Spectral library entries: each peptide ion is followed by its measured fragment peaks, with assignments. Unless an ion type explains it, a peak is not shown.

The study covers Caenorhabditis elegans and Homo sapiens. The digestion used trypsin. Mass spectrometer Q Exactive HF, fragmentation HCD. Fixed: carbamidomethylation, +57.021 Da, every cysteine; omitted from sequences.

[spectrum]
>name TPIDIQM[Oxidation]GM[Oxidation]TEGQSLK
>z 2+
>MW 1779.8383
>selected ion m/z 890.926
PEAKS
129.102  45 (y1-H2O)
130.086  37 (y1-NH3)
147.113  65 (y1)
171.114  67 (a2)
199.108  70 (b2)
260.198  21 (y2)
294.181  22 (b3-H2O)
312.191  31 (b3)
326.171  45 (internal-PID)
347.229  19 (y3)
427.218  100 (b4)
512.306  18 (a5)
522.299  14 (b5-H2O)
532.308  22 (y5)
540.303  32 (b5)
762.403  21 (y7)
966.455  23 (y9)
1049.497  22 (y10-CH4SO)
1177.557  19 (y11-CH4SO)
1224.513  13 (y11-NH3)
1405.665  20 (y13-CH4SO)
1406.661  22 (y13-CH4SO M+1)
1518.758  14 (y14-CH4SO)
Posterior probability: 99%

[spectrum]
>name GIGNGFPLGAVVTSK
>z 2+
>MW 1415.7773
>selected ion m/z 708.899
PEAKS
120.081  75 (imm F)
129.102  59 (y1-H2O)
130.087  45 (y1-NH3)
143.118  68 (a2)
147.113  68 (y1)
171.113  40 (b2)
228.135  15 (b3)
234.145  16 (y2)
335.194  19 (y3)
382.172  12 (b5-NH3)
399.202  14 (b5)
434.262  22 (y4)
436.267  12 (y9²⁺)
529.241  19 (b6-NH3)
661.387  25 (y7)
871.528  100 (y9)
Posterior probability: 99%

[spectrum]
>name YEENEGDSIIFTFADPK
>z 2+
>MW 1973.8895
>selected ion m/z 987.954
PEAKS
136.076  60 (imm Y)
147.113  14 (y1)
173.128  2 (internal-SI-CO)
187.071  2 (internal-EG)
201.124  6 (internal-SI)
213.087  4 (internal-DP)
216.098  5 (internal-EN-CO)
221.129  3 (internal-FT-CO)
226.082  14 (internal-EN-H2O)
226.155  15 (y2-H2O)
227.176  3 (internal-II)
241.082  5 (internal-EE-H2O)
244.093  16 (internal-EN)
244.166  100 (y2)
249.123  8 (internal-FT)
259.091  5 (internal-EE)
260.089  3 (internal-GDS)
261.159  4 (internal-IF)
265.118  52 (a2)
293.113  50 (b2)
301.115  2 (internal-NEG)
314.210  4 (internal-SII)
334.139  7 (internal-FAD)
344.197  2 (internal-IFT-H2O)
359.193  9 (y3)
362.210  3 (internal-IFT)
404.146  3 (b3-H2O)
416.139  4 (internal-NEGD)
422.156  11 (b3)
430.230  9 (y4)
435.188  8 (internal-TFAD)
519.176  4 (b4-NH3)
536.195  5 (b4)
577.297  12 (y5)
648.217  2 (b5-NH3)
665.242  4 (b5)
678.346  18 (y6)
825.415  22 (y7)
938.500  20 (y8)
1051.584  6 (y9)
1138.610  9 (y10)
1253.645  5 (y11)
1310.663  16 (y12)
Posterior probability: 99%

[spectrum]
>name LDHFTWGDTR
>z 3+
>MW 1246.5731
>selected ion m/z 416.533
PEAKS
88.040  1 (imm D)
110.072  19 (imm H)
112.087  2 (imm R-NH3)
120.081  19 (imm F)
145.061  1 (internal-GD-CO)
158.094  4 (y1-NH3)
159.092  64 (imm W)
173.056  1 (internal-GD)
175.119  13 (y1)
196.101  1 (y3²⁺)
201.124  6 (a2)
221.129  1 (internal-FT-CO)
225.098  5 (internal-DH-CO)
229.119  1 (b2)
249.124  2 (internal-FT)
253.093  21 (internal-DH)
257.139  3 (internal-HF-CO)
258.154  2 (y2-H2O)
259.140  6 (y2-NH3)
276.167  100 (y2)
285.134  8 (internal-HF)
309.138  6 (y5-NH3²⁺)
348.165  5 (b3-H2O)
366.177  17 (b3)
368.171  1 (y6²⁺)
373.183  1 (y3-H2O)
374.169  1 (y3-NH3)
386.179  2 (internal-HFT)
391.194  6 (y3)
400.161  7 (internal-DHF)
430.204  2 (y4-H2O)
431.189  2 (y4-NH3)
448.215  30 (y4)
485.251  4 (a4)
501.210  2 (internal-DHFT)
513.247  4 (b4)
586.297  1 (a5)
596.283  4 (b5-H2O)
614.290  3 (b5)
634.295  6 (y5)
735.343  2 (y6)
882.411  2 (y7)
Posterior probability: 99%

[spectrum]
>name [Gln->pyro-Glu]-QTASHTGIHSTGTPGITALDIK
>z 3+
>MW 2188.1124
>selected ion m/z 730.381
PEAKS
155.082  27 (internal-PG)
159.076  11 (internal-AS)
173.092  12 (internal-TA)
201.124  9 (internal-LD-CO)
225.099  13 (internal-SH)
229.118  7 (internal-LD)
242.187  9 (y2-H2O)
260.197  85 (y2)
268.166  22 (internal-PGI)
300.156  8 (internal-ALD)
369.213  11 (internal-TPGI)
375.224  22 (y3)
401.203  19 (internal-TALD)
409.220  7 (internal-HTGI)
449.711  8 (b9-H2O²⁺)
458.718  60 (b9²⁺)
464.280  46 (y9²⁺)
480.220  23 (a5)
488.309  14 (y4)
490.203  13 (b5-H2O)
493.228  26 (b10-H2O²⁺)
502.234  39 (b10²⁺)
508.214  26 (b5)
543.753  25 (b11-H2O²⁺)
552.759  9 (b11²⁺)
559.346  17 (y5)
572.261  36 (b12-H2O²⁺)
581.266  26 (b12²⁺)
609.267  26 (b6)
622.786  54 (b13-H2O²⁺)
631.793  17 (b13²⁺)
648.269  12 (b7-H2O)
660.395  39 (y6)
666.283  40 (b7)
699.823  16 (b15-H2O²⁺)
708.831  32 (b15²⁺)
724.377  19 (prec-H2O³⁺)
751.375  34 (a8)
756.361  8 (b16-H2O²⁺)
761.358  10 (b8-H2O)
765.368  13 (b16²⁺)
773.482  9 (y7)
779.369  73 (b8)
806.890  23 (b17-H2O²⁺)
830.503  27 (y8)
842.408  9 (b18-H2O²⁺)
888.430  8 (a9)
916.429  27 (b9)
927.554  100 (y9)
1003.458  7 (b10)
1028.612  7 (y10)
1085.623  17 (y11)
1161.533  9 (b12)
1186.671  12 (y12)
1244.566  26 (b13-H2O)
1262.582  16 (b13)
1273.704  14 (y13)
Posterior probability: 99%

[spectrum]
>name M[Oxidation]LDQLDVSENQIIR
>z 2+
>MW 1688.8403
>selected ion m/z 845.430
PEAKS
157.109  12 (y1-H2O)
175.119  44 (y1)
197.128  23 (b2-CH4SO)
233.131  100 (a2)
261.126  68 (b2)
288.203  17 (y2)
312.154  14 (b3-CH4SO)
357.177  12 (internal-LDQ)
376.154  30 (b3)
440.217  14 (b4-CH4SO)
456.245  9 (internal-QLDV)
504.211  22 (b4)
617.299  10 (b5)
643.393  16 (y5)
859.464  77 (y7)
958.535  45 (y8)
1073.561  88 (y9)
1186.643  43 (y10)
1297.674  13 (y11-NH3)
1314.704  30 (y11)
1429.727  39 (y12)
Posterior probability: 99%